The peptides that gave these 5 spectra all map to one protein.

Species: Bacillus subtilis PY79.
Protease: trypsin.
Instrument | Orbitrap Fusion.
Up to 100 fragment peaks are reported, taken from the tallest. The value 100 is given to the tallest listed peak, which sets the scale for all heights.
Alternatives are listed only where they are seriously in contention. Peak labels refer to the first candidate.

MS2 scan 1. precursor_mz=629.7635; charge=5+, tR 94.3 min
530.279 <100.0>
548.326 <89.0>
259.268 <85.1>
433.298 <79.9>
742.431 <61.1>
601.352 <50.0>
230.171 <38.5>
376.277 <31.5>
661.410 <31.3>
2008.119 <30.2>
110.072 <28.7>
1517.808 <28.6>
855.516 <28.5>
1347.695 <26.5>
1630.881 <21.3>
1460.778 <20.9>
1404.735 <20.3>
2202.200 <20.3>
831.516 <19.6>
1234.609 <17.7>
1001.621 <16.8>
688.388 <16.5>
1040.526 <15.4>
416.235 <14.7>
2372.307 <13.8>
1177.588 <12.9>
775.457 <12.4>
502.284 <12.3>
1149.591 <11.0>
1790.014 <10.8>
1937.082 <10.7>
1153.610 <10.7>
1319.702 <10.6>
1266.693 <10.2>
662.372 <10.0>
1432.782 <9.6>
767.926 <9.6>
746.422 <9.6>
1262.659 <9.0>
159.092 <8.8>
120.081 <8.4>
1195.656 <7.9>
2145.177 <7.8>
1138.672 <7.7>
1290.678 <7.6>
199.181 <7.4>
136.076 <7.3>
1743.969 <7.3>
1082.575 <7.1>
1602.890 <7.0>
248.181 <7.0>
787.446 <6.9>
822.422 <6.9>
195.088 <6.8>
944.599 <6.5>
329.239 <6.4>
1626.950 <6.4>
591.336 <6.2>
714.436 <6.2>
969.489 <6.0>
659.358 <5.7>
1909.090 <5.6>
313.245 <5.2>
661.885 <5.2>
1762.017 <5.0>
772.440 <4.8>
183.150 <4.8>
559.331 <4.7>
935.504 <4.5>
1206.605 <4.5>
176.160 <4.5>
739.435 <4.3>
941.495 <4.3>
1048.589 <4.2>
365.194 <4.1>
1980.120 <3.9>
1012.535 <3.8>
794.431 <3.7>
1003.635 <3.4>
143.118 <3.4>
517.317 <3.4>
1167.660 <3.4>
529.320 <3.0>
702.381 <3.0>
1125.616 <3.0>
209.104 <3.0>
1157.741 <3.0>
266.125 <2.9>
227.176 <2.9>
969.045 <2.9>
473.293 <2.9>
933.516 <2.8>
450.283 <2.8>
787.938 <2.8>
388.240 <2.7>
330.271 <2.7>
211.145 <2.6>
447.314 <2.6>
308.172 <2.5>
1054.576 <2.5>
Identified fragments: 110.072 = Imm-H; 120.081 = Imm-F; 136.076 = Imm-Y; 230.171 = tag ion; 266.125 = int AHG; 308.172 = int HGL; 365.194 = int HGLG; 376.277 = y1; 388.240 = a2; 416.235 = b2; 433.298 = y2; 502.284 = a3; 530.279 = b3; 659.358 = int GEDK[+229.1629]; 714.436 = a5; 739.435 = int K[+229.1629]YFA; 742.431 = b5; 772.440 = b17(3+); 855.516 = b6; 969.045 = b13(2+); 1626.950 = b11; 1762.017 = a12; 1790.014 = b12; 1909.090 = a13; 1937.082 = b13; 1980.120 = a14; 2008.119 = b14; 2145.177 = b15; 2202.200 = b16; 2372.307 = b18
Leading candidate: [+229.1629]-GENVILLGEDK[+229.1629]YFAHGLGILNGK[+229.1629] (prob. 0.99)

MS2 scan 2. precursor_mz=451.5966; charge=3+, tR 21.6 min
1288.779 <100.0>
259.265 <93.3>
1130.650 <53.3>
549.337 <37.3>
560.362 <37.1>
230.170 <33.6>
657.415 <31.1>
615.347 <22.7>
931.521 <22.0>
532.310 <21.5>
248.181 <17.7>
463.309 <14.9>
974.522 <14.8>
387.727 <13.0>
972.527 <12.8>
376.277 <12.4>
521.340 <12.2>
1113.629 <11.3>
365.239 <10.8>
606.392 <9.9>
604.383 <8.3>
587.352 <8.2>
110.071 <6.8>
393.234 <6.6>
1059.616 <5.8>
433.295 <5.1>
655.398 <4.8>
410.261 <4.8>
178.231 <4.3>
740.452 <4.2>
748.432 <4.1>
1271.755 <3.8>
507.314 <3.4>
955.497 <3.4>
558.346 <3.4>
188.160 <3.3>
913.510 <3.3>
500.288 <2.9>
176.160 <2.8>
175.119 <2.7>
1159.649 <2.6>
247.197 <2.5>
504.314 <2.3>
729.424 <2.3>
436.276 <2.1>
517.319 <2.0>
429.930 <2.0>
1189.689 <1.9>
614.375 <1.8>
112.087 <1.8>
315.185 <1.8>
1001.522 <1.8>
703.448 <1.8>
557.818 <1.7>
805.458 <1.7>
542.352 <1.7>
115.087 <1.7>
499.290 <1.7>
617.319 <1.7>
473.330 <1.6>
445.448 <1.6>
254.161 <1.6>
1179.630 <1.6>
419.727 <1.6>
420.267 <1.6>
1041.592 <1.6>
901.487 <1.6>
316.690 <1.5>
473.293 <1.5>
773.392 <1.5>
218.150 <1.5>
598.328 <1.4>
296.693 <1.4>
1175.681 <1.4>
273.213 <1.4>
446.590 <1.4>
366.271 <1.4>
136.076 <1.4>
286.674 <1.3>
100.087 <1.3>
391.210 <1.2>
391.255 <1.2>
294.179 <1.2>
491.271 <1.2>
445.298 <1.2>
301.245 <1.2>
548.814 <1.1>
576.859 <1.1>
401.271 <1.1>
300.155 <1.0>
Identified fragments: 112.087 = Imm-R-NH3; 136.076 = Imm-Y; 230.170 = tag ion; 365.239 = a1; 376.277 = y1; 393.234 = b1; 445.298 = y2-H2O; 463.309 = y2; 521.340 = a2; 532.310 = b2-NH3; 542.352 = y3-H2O; 549.337 = b2; 560.362 = y3; 657.415 = y4; 729.424 = b4-CH4SO; 740.452 = y5-CH4SO; 913.510 = b6-CH4SO
Leading candidate: [+229.1629]-YRM[+15.9949]PPSK[+229.1629] (prob. 0.99)

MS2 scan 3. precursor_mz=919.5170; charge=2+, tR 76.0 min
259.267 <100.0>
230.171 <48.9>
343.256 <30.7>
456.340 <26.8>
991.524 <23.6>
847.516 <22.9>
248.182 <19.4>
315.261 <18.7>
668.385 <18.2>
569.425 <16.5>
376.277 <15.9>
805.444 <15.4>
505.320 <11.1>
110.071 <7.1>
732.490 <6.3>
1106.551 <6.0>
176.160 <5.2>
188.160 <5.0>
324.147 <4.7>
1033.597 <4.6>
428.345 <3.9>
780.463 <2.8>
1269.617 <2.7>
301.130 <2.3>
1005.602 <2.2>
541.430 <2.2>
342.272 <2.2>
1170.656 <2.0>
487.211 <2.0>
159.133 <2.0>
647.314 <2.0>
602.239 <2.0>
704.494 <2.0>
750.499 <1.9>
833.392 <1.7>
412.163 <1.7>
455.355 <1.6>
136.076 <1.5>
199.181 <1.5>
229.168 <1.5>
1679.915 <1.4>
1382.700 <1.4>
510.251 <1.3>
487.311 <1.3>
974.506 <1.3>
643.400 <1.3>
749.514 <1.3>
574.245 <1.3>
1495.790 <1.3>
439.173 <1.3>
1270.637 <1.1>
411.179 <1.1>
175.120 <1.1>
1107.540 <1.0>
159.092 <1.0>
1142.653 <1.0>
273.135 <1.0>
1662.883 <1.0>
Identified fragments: 110.071 = Imm-H; 136.076 = Imm-Y; 159.092 = Imm-W; 230.171 = tag ion; 273.135 = int HY-CO; 301.130 = int HY; 315.261 = a1; 324.147 = int WH; 343.256 = b1; 376.277 = y1; 428.345 = a2; 439.173 = int DWH; 456.340 = b2; 487.211 = int WHY; 487.311 = y2-H2O; 505.320 = y2; 541.430 = a3; 569.425 = b3; 602.239 = int YDWH; 668.385 = y3; 704.494 = a4; 732.490 = b4; 805.444 = y4; 847.516 = b5; 974.506 = y5-NH3; 991.524 = y5; 1005.602 = a6; 1033.597 = b6; 1106.551 = y6; 1170.656 = b7; 1269.617 = y7; 1382.700 = y8; 1495.790 = y9
Leading candidate: [+229.1629]-IILYDWHYEK[+229.1629] (prob. 0.99)

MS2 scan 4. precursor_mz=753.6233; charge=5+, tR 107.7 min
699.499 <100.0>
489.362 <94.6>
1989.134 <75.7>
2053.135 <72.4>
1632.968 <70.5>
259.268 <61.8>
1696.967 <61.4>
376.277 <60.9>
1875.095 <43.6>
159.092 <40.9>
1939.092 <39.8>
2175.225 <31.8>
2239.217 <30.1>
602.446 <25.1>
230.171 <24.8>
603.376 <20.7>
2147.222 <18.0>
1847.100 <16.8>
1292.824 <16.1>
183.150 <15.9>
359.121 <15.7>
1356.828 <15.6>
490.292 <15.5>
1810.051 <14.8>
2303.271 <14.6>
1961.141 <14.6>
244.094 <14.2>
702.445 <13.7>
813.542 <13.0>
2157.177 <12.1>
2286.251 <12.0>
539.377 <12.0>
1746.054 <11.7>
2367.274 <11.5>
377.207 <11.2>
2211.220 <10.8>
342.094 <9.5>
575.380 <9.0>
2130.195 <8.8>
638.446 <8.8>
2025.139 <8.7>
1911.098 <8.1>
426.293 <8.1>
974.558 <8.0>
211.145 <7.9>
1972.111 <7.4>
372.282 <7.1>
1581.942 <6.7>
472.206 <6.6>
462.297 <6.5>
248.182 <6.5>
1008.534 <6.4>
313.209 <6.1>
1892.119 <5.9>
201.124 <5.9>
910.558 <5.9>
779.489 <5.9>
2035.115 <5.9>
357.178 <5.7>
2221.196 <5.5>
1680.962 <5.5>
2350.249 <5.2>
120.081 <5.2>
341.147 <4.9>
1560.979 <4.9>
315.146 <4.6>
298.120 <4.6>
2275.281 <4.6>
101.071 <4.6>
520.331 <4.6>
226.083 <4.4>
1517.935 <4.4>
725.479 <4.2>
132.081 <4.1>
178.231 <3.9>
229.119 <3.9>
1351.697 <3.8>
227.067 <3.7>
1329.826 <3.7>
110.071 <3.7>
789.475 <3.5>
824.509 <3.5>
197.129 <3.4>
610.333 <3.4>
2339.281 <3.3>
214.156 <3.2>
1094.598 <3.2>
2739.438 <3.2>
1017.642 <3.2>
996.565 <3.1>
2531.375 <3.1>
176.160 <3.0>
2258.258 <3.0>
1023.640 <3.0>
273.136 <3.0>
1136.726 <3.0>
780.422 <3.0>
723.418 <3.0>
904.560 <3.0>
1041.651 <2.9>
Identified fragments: 101.071 = Imm-Q; 159.092 = Imm-W; 183.150 = int PL-CO; 201.124 = int DI-CO; 211.145 = int PL; 229.119 = int DI; 230.171 = tag ion; 244.094 = int QD; 315.146 = int WQ; 341.147 = int PQD; 357.178 = int QDI; 359.121 = int DQD; 376.277 = y1; 377.207 = b1; 426.293 = b2-CH4SO; 462.297 = a2; 472.206 = int DIEN; 489.362 = y2; 490.292 = b2; 539.377 = b3-CH4SO; 575.380 = a3; 602.446 = y3; 603.376 = b3; 638.446 = b4-CH4SO; 699.499 = y4; 702.445 = b4; 725.479 = b5-CH4SO; 789.475 = b5; 813.542 = y5; 910.558 = b7-CH4SO; 974.558 = b7; 1023.640 = y7-H2O; 1041.651 = y7; 1136.726 = b9-CH4SO; 1292.824 = b10-CH4SO; 1356.828 = b10; 1517.935 = b12-CH4SO; 1581.942 = b12; 1632.968 = b13-CH4SO; 1696.967 = b13; 1746.054 = b14-CH4SO; 1810.051 = b14; 1875.095 = b15-CH4SO; 1911.098 = a15; 1939.092 = b15; 1989.134 = b16-CH4SO; 2025.139 = a16; 2035.115 = b16-H2O; 2053.135 = b16; 2175.225 = b17-CH4SO; 2211.220 = a17; 2221.196 = b17-H2O; 2239.217 = b17; 2303.271 = b18-CH4SO; 2339.281 = a18; 2350.249 = b18-NH3; 2367.274 = b18; 2531.375 = b20-CH4SO
Leading candidate: [+229.1629]-M[+15.9949]IIVSGQLLRPQDIENWQIDQDLNPLLK[+229.1629] (prob. 0.99)

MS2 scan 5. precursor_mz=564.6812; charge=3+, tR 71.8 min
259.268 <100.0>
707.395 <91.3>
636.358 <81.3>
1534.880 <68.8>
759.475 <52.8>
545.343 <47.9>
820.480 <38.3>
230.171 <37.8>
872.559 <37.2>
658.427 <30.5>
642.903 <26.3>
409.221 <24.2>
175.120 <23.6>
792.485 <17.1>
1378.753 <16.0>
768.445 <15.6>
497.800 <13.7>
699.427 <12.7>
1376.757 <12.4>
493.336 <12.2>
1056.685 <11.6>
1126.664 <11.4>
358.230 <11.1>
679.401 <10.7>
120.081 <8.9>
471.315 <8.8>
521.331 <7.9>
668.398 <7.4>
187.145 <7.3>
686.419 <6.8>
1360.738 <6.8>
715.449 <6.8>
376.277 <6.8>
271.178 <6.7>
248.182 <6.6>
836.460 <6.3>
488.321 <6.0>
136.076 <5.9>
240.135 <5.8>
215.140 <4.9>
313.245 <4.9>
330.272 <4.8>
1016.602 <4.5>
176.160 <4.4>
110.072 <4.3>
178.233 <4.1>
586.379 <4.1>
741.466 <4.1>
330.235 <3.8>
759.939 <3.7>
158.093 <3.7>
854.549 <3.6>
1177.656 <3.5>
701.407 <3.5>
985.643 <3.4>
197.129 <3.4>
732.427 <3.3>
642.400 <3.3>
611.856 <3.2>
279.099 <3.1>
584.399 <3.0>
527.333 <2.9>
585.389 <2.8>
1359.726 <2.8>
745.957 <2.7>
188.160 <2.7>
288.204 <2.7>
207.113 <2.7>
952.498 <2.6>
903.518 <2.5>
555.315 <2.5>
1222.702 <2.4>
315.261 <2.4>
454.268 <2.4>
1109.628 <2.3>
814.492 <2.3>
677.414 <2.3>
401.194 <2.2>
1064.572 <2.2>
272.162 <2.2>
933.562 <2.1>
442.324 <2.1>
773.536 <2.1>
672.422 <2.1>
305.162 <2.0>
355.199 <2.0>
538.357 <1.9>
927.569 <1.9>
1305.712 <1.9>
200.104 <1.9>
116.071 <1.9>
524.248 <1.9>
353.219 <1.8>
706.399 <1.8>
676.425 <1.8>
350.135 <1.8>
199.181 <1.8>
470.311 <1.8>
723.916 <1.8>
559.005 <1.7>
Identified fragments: 120.081 = Imm-F; 158.093 = y1-NH3; 175.120 = y1; 230.171 = tag ion; 305.162 = y2-NH3; 330.235 = a1; 358.230 = b1; 409.221 = y3; 471.315 = b2; 559.005 = precursor-NH3(3+); 584.399 = b3; 585.389 = b6(2+); 677.414 = b8-NH3(2+); 699.427 = b4; 1056.685 = b5
Leading candidate: [+229.1629]-QIIDK[+229.1629]LNSFR (prob. 0.99)

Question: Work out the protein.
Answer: Protein-glutamine gamma-glutamyltransferase (tgl, P40746).

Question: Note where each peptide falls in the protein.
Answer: MIIVSGQLLRPQDIENWQIDQDLNPLLK (1-28), YRMPPSK (94-100), IILYDWHYEK (144-153), GENVILLGEDKYFAHGLGILNGK (186-208), QIIDKLNSFR (209-218).

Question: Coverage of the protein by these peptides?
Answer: Coverage 32% (78/245 residues).